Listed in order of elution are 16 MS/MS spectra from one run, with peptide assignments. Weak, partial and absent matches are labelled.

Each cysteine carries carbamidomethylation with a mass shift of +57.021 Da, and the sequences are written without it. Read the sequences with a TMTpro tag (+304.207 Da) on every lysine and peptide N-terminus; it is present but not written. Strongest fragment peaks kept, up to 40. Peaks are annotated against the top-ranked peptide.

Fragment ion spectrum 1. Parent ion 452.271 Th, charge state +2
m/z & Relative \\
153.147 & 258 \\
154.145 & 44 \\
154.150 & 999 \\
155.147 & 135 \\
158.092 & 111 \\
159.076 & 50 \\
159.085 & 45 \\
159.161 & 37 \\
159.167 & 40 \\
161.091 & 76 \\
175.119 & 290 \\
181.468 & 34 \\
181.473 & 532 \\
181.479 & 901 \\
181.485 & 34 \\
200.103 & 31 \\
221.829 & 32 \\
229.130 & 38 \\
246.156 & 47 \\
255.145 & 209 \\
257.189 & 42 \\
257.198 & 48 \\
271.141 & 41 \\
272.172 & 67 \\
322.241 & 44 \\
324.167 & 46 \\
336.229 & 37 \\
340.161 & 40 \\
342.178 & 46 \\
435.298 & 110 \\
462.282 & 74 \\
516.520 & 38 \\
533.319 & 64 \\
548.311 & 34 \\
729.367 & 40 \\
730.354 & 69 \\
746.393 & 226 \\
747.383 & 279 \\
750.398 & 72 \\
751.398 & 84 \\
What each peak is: no ion series assigned
Sequences that fit: unidentified

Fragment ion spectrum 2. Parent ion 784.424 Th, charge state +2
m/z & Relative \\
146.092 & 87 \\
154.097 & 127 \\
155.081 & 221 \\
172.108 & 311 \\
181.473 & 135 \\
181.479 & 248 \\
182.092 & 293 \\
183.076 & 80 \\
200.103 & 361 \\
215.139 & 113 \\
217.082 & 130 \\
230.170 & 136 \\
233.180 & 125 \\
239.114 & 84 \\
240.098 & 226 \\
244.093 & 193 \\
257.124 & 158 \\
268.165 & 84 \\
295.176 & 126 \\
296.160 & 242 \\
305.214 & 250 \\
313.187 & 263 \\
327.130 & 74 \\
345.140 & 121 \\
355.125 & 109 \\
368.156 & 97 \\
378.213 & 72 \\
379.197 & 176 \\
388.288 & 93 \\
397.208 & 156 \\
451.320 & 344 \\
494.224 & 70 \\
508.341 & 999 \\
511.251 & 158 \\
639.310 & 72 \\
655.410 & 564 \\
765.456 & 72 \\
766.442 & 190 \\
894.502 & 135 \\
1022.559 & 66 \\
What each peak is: no ion series assigned
Sequences that fit: no confident match

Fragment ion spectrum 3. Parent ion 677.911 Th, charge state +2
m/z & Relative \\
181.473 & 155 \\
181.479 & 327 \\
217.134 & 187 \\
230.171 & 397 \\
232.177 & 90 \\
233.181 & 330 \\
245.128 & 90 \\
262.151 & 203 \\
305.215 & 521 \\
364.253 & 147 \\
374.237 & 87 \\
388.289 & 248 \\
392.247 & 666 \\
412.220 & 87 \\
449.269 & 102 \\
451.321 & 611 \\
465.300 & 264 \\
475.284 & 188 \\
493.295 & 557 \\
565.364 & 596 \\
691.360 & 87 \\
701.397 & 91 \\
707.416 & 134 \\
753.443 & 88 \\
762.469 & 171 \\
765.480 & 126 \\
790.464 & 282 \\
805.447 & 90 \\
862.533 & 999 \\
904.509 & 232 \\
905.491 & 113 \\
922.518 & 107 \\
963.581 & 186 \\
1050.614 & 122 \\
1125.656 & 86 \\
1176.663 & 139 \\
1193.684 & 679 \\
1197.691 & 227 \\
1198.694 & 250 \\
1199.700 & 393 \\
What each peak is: 305.215 intact tag, 364.253 a1, 374.237 y4-H2O++, 392.247 b1, 412.220 internal-PSLN, 451.321 y1, 465.300 a2, 475.284 b2-H2O, 493.295 b2, 565.364 y2, 762.469 a5, 765.480 y4, 790.464 b5, 862.533 y5, 904.509 b6, 963.581 y6
Sequences that fit: {"STPSLNK": "85%", "other": "15%"}
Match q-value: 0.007

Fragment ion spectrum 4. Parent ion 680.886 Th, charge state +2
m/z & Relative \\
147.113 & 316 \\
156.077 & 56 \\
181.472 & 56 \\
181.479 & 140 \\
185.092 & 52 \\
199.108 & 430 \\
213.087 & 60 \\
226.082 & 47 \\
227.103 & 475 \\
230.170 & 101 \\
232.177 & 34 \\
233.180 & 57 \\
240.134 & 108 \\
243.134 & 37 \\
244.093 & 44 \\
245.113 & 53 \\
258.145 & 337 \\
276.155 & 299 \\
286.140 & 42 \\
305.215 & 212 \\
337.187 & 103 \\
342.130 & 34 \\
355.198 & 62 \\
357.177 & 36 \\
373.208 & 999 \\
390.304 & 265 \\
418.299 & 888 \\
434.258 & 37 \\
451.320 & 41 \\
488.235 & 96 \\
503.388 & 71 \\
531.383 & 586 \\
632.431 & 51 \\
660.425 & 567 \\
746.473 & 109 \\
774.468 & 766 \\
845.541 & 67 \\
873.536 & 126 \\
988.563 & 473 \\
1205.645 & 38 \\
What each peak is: no ion series assigned
Sequences that fit: no peptide assigned

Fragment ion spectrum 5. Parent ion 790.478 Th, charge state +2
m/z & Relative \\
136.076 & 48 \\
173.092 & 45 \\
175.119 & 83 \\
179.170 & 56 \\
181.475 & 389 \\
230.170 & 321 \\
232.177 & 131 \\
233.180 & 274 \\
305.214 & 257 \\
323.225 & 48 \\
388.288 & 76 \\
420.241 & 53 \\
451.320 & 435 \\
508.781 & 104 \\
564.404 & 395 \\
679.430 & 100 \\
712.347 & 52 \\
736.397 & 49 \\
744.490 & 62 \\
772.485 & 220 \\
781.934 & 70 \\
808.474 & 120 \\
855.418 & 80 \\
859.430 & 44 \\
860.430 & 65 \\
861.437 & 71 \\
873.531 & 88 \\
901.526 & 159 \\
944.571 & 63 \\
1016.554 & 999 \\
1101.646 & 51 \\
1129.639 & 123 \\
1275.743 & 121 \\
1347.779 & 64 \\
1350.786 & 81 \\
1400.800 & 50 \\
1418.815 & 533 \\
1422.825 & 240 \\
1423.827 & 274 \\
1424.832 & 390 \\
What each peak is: no ion series assigned
Sequences that fit: no peptide assigned

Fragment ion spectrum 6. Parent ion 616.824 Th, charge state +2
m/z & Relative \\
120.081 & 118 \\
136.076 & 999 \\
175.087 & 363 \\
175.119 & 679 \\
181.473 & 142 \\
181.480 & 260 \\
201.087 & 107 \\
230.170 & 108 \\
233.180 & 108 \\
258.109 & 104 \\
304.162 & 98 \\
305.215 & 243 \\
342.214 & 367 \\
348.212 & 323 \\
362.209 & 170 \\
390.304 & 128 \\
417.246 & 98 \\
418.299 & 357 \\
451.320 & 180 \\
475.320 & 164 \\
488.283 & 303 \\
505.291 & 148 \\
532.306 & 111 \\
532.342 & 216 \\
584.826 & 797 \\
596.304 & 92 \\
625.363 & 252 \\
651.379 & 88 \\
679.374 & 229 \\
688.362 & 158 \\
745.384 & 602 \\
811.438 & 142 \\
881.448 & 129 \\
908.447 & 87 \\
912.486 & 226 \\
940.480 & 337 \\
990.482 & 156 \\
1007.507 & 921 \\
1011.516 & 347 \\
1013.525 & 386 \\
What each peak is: no ion series assigned
Sequences that fit: none found

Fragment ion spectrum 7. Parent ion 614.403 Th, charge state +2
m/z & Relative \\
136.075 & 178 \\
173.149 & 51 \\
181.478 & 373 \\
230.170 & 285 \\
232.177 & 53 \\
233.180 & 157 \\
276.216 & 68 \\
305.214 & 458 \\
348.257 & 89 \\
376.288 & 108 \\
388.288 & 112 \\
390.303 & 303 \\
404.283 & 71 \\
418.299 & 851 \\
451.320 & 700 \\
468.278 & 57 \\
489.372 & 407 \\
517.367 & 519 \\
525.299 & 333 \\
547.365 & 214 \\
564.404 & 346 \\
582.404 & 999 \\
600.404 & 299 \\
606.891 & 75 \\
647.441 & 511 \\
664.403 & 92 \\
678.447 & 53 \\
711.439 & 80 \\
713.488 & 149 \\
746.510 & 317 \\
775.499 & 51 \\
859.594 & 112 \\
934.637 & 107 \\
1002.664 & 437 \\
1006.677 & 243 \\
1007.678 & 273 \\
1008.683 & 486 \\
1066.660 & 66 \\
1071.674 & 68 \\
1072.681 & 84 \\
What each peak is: no ion series assigned
Sequences that fit: no peptide assigned

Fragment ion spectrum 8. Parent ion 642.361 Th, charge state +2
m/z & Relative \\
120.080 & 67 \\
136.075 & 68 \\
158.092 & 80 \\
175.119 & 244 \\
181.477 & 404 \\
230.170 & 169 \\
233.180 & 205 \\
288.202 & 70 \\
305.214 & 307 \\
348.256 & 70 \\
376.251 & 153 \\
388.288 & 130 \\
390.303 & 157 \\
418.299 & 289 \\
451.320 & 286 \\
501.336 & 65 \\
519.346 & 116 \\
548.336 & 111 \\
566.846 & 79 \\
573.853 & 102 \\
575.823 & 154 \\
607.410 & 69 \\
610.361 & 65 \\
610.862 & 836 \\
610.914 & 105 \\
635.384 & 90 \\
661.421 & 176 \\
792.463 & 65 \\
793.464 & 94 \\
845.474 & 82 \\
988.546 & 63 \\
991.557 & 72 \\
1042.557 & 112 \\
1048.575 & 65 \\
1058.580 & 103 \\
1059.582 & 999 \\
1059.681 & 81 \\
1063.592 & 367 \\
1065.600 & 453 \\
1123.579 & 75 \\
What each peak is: 158.092 y1-NH3, 175.119 y1, 305.214 intact tag, 348.256 a1, 376.251 b1, 548.336 b3, 610.361 parent-CH4SO++, 661.421 b4, 792.463 b5
Sequences that fit: {"AATLMM[Oxidation]LGR": "75%", "other": "25%"}

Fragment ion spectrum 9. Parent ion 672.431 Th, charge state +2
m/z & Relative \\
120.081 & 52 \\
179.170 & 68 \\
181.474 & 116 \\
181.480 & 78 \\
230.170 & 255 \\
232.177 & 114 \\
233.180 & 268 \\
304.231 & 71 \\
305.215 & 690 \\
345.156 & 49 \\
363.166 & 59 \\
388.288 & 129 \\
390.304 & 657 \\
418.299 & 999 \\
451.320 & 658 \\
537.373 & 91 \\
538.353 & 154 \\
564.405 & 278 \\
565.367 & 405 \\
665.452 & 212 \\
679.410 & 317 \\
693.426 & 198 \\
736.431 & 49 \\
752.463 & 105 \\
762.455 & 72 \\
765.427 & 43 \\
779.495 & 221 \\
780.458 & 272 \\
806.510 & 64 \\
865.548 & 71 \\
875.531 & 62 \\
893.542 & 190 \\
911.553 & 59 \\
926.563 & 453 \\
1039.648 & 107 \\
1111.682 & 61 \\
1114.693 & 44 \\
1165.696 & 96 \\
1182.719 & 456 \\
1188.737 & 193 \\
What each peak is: 120.081 immonium F, 305.215 intact tag, 390.304 a1, 418.299 b1, 451.320 y1, 537.373 a2, 538.353 y2, 565.367 b2, 779.495 y5, 806.510 b5, 865.548 a6, 875.531 b6-H2O, 893.542 b6, 926.563 y6
Sequences that fit: {"IFIAGSK": "25%", "other": "75%"}

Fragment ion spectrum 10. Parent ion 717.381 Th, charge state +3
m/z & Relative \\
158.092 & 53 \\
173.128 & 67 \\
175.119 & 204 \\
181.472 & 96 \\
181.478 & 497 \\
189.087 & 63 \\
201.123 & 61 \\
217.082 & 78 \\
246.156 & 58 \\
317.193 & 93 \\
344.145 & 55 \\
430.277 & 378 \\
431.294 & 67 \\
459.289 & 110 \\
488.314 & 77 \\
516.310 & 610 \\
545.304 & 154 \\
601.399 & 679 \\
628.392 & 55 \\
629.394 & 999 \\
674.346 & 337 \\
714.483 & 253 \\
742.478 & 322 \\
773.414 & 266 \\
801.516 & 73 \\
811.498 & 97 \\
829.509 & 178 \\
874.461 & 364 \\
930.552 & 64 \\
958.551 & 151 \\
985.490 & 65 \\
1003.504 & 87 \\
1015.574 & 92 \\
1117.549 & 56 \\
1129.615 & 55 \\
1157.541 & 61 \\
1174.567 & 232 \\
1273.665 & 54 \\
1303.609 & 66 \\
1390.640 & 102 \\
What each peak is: no ion series assigned
Sequences that fit: unknown

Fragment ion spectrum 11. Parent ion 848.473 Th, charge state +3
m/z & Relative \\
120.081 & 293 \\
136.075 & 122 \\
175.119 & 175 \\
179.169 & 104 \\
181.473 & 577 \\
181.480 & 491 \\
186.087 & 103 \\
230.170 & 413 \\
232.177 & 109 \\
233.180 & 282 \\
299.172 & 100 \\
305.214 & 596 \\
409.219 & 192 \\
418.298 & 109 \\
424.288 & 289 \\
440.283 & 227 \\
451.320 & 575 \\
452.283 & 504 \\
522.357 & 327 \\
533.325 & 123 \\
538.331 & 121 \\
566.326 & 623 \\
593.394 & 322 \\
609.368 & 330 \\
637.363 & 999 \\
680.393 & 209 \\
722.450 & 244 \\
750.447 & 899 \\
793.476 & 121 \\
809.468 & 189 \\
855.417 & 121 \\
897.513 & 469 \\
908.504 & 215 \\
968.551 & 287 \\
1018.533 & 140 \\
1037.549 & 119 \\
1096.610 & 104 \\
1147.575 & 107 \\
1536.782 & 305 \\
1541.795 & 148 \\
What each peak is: no ion series assigned
Sequences that fit: no peptide assigned

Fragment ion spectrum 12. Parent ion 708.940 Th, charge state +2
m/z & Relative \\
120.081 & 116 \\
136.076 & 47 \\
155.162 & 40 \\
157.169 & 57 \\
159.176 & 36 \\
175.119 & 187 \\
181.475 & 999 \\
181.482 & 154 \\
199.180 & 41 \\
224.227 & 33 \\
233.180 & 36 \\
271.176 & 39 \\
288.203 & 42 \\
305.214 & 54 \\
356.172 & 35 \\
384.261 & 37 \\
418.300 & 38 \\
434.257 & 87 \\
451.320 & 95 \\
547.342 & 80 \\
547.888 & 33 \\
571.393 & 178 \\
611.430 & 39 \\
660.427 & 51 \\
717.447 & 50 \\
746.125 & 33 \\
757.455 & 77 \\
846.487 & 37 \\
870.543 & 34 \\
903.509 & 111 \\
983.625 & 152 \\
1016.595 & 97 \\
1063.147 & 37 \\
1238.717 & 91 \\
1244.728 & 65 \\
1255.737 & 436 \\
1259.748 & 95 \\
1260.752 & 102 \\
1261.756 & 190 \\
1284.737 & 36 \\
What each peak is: 175.119 y1, 271.176 y2-NH3, 288.203 y2, 305.214 intact tag, 384.261 y3-NH3, 434.257 b1, 547.342 b2, 717.447 b4, 870.543 y8, 983.625 y9, 1016.595 b7
Sequences that fit: {"ELGITPTIIR": "75%", "ELIGTPTIIR": "15%"}

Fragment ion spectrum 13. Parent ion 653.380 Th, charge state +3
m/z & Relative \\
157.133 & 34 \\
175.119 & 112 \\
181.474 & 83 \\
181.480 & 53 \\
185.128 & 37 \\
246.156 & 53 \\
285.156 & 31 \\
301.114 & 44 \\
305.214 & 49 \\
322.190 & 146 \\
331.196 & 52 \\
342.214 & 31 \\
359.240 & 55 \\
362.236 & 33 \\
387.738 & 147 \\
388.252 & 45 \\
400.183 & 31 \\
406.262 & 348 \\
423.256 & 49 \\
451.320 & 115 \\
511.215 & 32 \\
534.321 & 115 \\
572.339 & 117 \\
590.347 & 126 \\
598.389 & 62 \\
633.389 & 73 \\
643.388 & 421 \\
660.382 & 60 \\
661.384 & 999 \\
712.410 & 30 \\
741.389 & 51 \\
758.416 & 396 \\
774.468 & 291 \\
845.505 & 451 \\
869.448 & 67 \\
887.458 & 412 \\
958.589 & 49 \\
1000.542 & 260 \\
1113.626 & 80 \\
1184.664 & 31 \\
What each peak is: no ion series assigned
Sequences that fit: no confident match

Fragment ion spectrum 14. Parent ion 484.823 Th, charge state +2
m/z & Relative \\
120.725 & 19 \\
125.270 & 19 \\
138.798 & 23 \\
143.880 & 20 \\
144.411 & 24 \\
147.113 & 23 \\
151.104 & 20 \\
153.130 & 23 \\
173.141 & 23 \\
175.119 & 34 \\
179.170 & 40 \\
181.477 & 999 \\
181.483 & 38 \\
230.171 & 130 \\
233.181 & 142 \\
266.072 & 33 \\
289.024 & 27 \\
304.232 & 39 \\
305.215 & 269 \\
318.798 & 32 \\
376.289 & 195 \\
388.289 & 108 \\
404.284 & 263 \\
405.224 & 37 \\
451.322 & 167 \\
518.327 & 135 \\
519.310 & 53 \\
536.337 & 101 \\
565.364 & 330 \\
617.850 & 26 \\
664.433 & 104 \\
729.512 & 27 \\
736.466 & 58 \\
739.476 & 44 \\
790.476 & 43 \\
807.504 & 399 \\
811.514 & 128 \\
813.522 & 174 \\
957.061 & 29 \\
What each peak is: no ion series assigned
Sequences that fit: none found

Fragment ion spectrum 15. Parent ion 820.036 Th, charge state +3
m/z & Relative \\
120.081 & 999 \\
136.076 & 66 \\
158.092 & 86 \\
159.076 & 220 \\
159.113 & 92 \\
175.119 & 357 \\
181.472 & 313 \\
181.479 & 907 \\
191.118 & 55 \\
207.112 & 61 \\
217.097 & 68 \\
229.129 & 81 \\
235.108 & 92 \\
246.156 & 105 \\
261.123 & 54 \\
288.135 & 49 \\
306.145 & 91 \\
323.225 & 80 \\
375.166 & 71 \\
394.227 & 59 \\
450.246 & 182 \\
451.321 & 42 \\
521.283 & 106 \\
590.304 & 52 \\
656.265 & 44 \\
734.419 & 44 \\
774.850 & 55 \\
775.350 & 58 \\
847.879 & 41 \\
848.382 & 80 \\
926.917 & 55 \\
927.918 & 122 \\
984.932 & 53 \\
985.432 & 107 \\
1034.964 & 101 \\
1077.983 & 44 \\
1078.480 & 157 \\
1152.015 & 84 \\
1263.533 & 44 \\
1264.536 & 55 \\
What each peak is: no ion series assigned
Sequences that fit: none found

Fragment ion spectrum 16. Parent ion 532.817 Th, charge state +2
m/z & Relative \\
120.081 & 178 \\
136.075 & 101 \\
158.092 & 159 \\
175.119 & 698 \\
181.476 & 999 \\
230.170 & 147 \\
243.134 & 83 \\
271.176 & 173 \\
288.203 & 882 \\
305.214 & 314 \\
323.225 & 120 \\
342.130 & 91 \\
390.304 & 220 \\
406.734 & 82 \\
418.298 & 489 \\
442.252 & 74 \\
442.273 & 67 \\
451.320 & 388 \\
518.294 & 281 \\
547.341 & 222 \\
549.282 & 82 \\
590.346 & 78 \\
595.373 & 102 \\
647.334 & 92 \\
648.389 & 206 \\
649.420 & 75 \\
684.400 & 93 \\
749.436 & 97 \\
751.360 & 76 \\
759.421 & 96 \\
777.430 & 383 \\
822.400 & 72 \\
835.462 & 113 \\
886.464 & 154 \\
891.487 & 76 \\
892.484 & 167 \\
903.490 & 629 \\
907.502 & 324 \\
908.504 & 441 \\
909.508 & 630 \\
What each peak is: no ion series assigned
Sequences that fit: unknown

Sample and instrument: The study covers Homo sapiens and Mus musculus. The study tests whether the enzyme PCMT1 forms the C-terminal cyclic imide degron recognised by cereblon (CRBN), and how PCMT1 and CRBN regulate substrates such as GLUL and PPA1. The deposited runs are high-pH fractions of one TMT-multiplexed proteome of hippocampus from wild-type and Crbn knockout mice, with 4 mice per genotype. The sample: run type: fraction series; material: hippocampus; tmt channels: wild type and Crbn knockout mice (4 each); fraction: 14. The digest was prepared with trypsin. Recorded with HCD fragmentation (instrument: Orbitrap Eclipse).